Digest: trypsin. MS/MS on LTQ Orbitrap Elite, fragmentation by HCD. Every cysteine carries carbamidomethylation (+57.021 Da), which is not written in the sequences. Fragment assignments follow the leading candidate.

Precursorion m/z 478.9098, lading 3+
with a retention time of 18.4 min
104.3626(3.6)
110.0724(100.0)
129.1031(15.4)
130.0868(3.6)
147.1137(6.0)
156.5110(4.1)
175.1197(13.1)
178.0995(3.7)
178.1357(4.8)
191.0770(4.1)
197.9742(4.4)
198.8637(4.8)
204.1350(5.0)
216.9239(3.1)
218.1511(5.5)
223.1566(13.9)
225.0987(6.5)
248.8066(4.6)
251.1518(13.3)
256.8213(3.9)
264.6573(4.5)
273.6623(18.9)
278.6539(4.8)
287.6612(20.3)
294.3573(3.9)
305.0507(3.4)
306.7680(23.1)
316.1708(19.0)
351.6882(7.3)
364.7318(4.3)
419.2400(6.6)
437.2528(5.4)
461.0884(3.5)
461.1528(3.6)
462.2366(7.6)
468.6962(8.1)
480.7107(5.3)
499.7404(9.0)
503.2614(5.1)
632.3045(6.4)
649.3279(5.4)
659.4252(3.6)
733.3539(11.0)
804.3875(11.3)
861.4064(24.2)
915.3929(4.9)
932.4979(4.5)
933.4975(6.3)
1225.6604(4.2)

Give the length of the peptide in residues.
Its length is 13 residues.

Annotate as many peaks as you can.
175.1197 → y1 +R
503.2614 → y4 +EQA
632.3045 → y5 +E
733.3539 → y6 +T
804.3875 → y7 +A
861.4064 → y8 +G
499.7404 → y9²⁺ +H
649.3279 → y12²⁺ +LVS
251.1518 → b2 +HL
437.2528 → b4 +VS
287.6612 → b5²⁺ +H
316.1708 → b6²⁺ +G
351.6882 → b7²⁺ +A
419.2400 → b4-H2O
278.6539 → b5-H2O²⁺
223.1566 → a2
225.0987 → internal SH
110.0724 → imm. H

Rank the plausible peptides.
HLVSHGATEEQAR - almost certain

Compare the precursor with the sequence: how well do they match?
The computed m/z is 478.9077; the error is therefore +4.5 ppm.

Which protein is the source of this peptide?
malate dehydrogenase (oxaloacetate-decarboxylating) (MAE1, Q5A4M2), residues 367 to 379.

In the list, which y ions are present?
y1, y4, y5, y6, y7, y8, y9 and y12.